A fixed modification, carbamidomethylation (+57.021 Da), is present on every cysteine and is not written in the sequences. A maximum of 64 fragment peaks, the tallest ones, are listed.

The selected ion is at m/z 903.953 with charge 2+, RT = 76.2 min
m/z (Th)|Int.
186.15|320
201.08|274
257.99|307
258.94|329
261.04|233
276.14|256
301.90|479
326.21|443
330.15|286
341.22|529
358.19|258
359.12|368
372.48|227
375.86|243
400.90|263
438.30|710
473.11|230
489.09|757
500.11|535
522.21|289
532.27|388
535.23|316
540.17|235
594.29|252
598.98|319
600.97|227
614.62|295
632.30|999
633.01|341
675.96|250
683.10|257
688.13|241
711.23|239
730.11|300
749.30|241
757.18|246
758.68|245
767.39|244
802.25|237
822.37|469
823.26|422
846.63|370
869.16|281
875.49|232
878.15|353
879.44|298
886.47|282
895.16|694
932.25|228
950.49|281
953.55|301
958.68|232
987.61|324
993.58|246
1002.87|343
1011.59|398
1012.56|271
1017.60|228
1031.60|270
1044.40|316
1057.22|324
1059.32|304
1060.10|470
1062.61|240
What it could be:
#1 YPLDPDTELMPPPPPK (very high, 98%)
Mods: none | Elemental formula: C84H127N17O25S | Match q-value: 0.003 | From protein: mRNA-capping enzyme (Rngtt, O55236) | Position in protein: 576-591 | Protein's organism: Mus musculus | Neutral mass: 1805.891 Da | Order not shown by the fragments: L3-D4, P5-T7, E8-L9, P14-K16
Peak annotations:
341.22 y3
438.30 y4
535.23 y5
632.30 y6
822.37 y15(2+)
261.04 b2
489.09 b4
802.25 b7
1044.40 b9
895.16 parent-H2O(2+)

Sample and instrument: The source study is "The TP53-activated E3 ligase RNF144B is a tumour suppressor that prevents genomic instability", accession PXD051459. Species sampled: Mus musculus. Recorded for this sample: material: oncogene-expressing (E1A, HRas G12V) mouse embryonic fibroblasts; genotype: Rnf144b knockdown (shRNA); medium: DMEM with 10% FBS. The protein sample was treated with trypsin for digestion. Spectra were acquired by HCD fragmentation; the instrument was Orbitrap Eclipse. Fragment m/z values are accurate only to about 0.5.